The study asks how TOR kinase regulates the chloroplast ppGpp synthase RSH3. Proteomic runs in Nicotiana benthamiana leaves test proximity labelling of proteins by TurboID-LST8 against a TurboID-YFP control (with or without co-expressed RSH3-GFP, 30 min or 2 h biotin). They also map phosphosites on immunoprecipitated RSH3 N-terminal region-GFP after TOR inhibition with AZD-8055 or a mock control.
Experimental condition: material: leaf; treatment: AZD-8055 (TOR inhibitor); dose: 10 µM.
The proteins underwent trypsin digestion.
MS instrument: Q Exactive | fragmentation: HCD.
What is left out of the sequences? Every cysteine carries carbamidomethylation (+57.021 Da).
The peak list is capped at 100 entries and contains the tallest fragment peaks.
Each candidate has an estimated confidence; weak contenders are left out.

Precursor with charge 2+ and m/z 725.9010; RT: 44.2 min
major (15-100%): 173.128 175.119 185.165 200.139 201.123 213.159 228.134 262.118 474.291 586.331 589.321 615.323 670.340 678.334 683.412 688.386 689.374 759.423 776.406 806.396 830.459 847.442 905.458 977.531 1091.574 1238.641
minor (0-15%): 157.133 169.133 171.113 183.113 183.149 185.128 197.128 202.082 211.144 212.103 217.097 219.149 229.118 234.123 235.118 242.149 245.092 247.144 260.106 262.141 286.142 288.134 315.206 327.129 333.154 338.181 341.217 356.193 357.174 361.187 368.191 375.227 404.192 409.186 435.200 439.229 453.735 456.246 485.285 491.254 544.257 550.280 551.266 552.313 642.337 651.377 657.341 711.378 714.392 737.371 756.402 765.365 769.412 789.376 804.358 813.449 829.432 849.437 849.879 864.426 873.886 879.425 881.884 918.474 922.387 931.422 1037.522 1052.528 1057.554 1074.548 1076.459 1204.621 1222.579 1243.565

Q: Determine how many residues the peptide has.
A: The peptide has 13 residues.

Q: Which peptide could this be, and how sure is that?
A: IVFNFAAVDVLDK (99%)

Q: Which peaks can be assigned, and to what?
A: 262.141 (y2) | 375.227 (y3) | 474.291 (y4) | 589.321 (y5) | 688.386 (y6) | 759.423 (y7) | 830.459 (y8) | 977.531 (y9) | 1091.574 (y10) | 1238.641 (y11) | 213.159 (b2) | 1074.548 (y10-17) | 185.165 (a2) | 242.149 (int AAV) | 286.142 (int AVD) | 333.154 (int NFA) | 357.174 (int AAVD) | 361.187 (int VFN) | 404.192 (int NFAA) | 409.186 (int FNF)

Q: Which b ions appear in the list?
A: b2.

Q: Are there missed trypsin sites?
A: It has none.